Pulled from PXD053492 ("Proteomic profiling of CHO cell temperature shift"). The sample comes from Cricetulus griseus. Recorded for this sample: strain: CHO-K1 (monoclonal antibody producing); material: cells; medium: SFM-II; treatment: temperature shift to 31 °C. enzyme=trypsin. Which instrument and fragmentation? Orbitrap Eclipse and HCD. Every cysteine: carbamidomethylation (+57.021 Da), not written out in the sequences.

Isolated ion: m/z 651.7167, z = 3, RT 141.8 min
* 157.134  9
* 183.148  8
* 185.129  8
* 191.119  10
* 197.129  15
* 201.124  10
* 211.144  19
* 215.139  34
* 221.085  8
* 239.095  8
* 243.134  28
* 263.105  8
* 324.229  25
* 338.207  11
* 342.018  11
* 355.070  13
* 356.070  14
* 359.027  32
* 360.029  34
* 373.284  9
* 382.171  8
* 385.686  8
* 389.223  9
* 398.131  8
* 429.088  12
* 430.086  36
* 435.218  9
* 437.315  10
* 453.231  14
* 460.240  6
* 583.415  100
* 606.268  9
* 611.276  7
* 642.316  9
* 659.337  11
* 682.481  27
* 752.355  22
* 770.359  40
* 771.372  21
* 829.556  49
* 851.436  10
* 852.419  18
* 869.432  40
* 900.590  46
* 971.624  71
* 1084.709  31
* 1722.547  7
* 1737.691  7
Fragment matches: y5 = 583.415 | y9 = 971.624 | y7 = 829.556 | y8 = 900.590 | b7 = 770.359 | b8 = 869.432 | a2 = 215.139 | y10 = 1084.709 | b2 = 243.134 | y6 = 682.481 | internal-PLL = 324.229 | b7-18 = 752.355 | internal-PL = 211.144 | b8-17 = 852.419 | internal-VP = 197.129 | b4-18 = 453.231 | b3-18 = 338.207 | b8-18 = 851.436 | internal-LA-28 = 157.134 | y3 = 373.284 | b6 = 642.316 | internal-PL-28 = 183.148 | internal-LA = 185.129
Top candidate: ELLDGNQVLAAFVPLLLK
Probability: 0.99
Alternatives: none
Monoisotopic mass: 1952.1346 Da | Backbone bonds with an ion: 10 of 17 | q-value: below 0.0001 | From protein: Condensin complex subunit 1 (Ncapd2, A0A9J7GFE8) | Position in protein: 993-1010 | Species: Cricetulus griseus | Precursor neutral mass: 1952.128 Da